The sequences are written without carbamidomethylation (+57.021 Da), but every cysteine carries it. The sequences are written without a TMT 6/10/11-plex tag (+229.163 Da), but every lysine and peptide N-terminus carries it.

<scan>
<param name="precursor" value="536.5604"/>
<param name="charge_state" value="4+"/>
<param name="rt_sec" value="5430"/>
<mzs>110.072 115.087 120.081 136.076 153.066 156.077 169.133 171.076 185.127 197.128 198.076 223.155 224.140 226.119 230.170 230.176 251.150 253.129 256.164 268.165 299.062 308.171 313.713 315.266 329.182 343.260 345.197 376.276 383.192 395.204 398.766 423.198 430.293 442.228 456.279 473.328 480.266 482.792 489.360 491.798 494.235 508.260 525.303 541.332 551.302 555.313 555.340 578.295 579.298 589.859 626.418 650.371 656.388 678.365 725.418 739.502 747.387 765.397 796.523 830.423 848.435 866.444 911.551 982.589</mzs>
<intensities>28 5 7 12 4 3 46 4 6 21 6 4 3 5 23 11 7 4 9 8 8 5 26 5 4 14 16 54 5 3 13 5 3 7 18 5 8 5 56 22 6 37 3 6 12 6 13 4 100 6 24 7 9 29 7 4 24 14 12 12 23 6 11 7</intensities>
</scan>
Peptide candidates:
1) DYAVSTVPVADGLHLK (prob. 99%)
Modified residues: only the fixed ones | Precursor error: +1.6 ppm | Explained intensity: 80% | Protein: N(G),N(G)-dimethylarginine dimethylaminohydrolase 1 (DDAH1, O94760) | Species: Homo sapiens | Residues whose order the peaks leave open: none
Peak assignments: imm. H 110.072 | imm. Y 136.076 | int. VP-28 169.133 | int. VP 197.128 | int. LH-28 223.155 | whole tag 230.170 | int. LH 251.150 | int. PVA 268.165 | int. GLH 308.171 | y(3)^2 313.713 | b(1) 345.197 | y(1) 376.276 | int. PVAD 383.192 | y(5)^2 398.766 | int. DGLH 423.198 | y(6)^2 456.279 | a(2) 480.266 | y(7)-18^2 482.792 | y(2) 489.360 | y(7)^2 491.798 | b(2) 508.260 | y(8)^2 541.332 | a(3) 551.302 | b(3) 579.298 | y(9)^2 589.859 | y(3) 626.418 | a(4) 650.371 | b(4) 678.365 | y(4) 739.502 | b(5)-18 747.387 | b(5) 765.397 | y(5) 796.523 | b(6)-18 848.435 | b(6) 866.444 | y(6) 911.551 | y(7) 982.589

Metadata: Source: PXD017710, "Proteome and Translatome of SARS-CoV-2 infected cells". The sample derives from Homo sapiens. Sample conditions: run type: fraction series; material: cells; fraction: 4. Digestion was done with trypsin. Fragmentation was carried out by HCD, with Q Exactive HF as the instrument.